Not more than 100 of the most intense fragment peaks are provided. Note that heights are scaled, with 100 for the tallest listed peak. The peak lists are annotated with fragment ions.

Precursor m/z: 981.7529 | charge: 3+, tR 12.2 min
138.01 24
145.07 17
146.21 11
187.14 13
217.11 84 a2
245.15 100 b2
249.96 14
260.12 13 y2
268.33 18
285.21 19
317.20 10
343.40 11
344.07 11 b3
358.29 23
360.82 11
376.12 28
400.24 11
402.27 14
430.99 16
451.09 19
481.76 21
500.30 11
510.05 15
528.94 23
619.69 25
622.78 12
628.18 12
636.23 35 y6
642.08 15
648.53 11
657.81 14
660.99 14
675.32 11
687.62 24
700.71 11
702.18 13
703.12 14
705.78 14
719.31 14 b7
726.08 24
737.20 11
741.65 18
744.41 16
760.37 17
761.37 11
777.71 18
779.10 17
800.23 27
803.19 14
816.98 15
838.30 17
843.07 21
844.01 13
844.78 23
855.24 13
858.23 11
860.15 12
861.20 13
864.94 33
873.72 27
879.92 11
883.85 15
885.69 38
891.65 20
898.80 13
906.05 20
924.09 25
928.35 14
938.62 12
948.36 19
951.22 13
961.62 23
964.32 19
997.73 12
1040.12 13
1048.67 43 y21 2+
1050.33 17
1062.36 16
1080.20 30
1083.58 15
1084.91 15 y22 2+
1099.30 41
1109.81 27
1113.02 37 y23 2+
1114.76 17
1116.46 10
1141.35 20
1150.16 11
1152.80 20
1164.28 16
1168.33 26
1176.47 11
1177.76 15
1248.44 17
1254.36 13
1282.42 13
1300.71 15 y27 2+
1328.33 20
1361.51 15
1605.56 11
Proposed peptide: MIVSC(cam)GAGAGNNSSNSSSSNNSSHSSSDIK
Conf.: 90%
Mods: carbamidomethylation on C5
Elemental formula: C111H183N39O51S2
Calculated monoisotopic mass: 2942.2367 Da
Explained intensity: 19%
Bond coverage: 7 of 29
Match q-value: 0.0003
Organism: Drosophila melanogaster

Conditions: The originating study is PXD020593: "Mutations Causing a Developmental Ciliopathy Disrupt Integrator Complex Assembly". The study covers Drosophila melanogaster and Homo sapiens. Conditions of this sample: strain: S2. Digested with trypsin. Spectra were acquired on Orbitrap Fusion. Low-resolution MS/MS; allow 0.5 m/z on fragment masses.